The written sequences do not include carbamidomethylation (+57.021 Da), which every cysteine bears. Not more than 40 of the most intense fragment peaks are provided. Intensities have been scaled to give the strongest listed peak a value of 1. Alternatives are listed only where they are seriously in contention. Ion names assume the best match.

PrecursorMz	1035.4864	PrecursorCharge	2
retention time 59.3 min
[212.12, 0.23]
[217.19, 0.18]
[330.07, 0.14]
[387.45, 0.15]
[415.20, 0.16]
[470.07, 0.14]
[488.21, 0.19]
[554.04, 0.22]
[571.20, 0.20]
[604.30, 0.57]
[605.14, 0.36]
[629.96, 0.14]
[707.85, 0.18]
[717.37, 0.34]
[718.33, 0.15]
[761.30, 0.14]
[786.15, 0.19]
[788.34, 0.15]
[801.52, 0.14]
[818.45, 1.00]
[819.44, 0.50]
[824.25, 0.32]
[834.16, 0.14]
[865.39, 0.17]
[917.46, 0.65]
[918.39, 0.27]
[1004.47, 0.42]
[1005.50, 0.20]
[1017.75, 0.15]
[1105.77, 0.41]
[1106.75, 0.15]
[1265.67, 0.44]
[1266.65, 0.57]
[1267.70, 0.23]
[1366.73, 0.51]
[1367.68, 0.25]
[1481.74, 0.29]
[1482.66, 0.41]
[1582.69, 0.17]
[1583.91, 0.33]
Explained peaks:
818.45  y7
917.46  y8
604.30  y5
1366.73  y12
819.44  y7 isotope
1265.67  y11
1004.47  y9
1105.77  y10
717.37  y6
1481.74  y13
918.39  y8 isotope
1367.68  y12 isotope
1005.50  y9 isotope
571.20  b6-H2O
488.21  b5
1582.69  y14
788.34  b8-NH3
718.33  y6 isotope
1106.75  y10 isotope
Putative peptide: ASIDTTDTCTSVTIEQATR
Probability correct: 0.99
Modified residues: only the fixed ones
Formula: C82H140N24O36S
Calculated mass: 2068.9583 Da
Precursor error: -0.0 ppm
Bond coverage: 10 of 18
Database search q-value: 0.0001
Taxon: Danio rerio
Neutral mass: 2068.958 Da

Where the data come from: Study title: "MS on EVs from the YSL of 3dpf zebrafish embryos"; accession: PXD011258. Species sampled: Danio rerio. Conditions of this sample: material: extracellular vesicles. enzyme=trypsin. Instrument: LTQ Orbitrap; fragmentation: HCD. The fragment scans are low resolution (about ±0.5 m/z).